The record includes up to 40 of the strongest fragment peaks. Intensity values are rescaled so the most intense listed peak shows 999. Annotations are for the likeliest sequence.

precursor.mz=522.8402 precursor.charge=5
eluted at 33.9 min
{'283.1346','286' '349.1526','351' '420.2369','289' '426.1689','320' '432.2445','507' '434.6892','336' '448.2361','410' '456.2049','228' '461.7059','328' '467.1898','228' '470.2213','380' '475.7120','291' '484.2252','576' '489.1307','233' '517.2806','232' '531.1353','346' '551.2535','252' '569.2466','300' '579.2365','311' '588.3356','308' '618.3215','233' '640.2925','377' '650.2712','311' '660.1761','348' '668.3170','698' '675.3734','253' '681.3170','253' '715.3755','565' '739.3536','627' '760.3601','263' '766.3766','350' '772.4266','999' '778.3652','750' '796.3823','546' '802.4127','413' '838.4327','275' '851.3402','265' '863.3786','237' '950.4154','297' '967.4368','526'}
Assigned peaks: nothing assigned
Top hit: no confident match

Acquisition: The sample originates from Arabidopsis thaliana. Conditions of this sample: strain: Col-0; time: 2.5 weeks growth; medium: soil, 16 hour photoperiod. Proteolysis was carried out with trypsin. Tandem mass spectra were obtained on Q Exactive.